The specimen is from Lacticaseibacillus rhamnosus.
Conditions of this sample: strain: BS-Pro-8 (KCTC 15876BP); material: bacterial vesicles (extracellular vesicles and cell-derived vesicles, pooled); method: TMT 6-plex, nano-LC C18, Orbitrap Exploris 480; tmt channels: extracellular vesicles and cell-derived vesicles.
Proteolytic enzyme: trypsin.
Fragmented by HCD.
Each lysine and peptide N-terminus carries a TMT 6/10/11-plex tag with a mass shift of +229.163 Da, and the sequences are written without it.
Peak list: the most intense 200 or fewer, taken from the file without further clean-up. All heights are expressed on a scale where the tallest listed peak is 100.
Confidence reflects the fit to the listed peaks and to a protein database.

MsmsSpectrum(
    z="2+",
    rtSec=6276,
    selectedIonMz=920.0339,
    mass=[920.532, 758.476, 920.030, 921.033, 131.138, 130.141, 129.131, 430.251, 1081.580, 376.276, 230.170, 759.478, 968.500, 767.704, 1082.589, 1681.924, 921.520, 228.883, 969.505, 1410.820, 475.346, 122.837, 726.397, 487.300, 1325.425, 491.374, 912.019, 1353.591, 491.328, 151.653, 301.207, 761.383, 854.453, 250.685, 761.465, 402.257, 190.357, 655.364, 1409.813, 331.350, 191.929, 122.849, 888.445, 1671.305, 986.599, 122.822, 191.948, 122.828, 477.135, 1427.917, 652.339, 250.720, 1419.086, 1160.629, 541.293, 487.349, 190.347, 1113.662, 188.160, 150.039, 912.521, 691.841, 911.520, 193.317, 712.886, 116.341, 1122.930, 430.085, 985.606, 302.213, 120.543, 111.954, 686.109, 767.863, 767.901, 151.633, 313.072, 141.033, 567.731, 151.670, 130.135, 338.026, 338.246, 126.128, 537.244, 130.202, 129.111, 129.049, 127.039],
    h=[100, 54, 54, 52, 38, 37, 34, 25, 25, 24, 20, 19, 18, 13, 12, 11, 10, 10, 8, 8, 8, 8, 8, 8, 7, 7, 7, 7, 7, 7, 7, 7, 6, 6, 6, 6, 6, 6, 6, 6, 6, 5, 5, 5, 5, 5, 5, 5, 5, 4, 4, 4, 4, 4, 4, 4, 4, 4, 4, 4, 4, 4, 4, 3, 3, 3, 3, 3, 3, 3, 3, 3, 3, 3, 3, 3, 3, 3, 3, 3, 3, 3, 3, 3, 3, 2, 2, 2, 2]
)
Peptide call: AEPQAQNIPWVK
Reliability: secure
Close rivals: none in contention
PTMs: only the fixed ones; Explained intensity: 69%; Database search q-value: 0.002; Protein: Glyceraldehyde-3-phosphate dehydrogenase (gap, A0A0E3CRJ7); Residues: 80-91; Neutral mass: 1838.053 Da; Specificity: one end was not made by the enzyme
Annotation:
126.128  reporter ion
129.131  reporter ion
130.135  reporter ion
130.141  reporter ion
131.138  reporter ion
230.170  whole tag
301.207  b1
302.213  b1 iso1
376.276  y1
402.257  a2
430.251  b2
475.346  y2
652.339  internal PQAQNI
655.364  b4
726.397  b5
758.476  y4
759.478  y4 iso1
854.453  b6
911.520  parent-NH3++
912.019  parent-NH3++ iso1
912.521  parent-NH3++ iso2
920.030  parent++
920.532  parent++ iso1
921.033  parent++ iso2
968.500  b7
969.505  b7 iso1
985.606  y6
1081.580  b8
1082.589  b8 iso1
1113.662  y7
1160.629  b9-H2O
1409.813  y10
1410.820  y10 iso1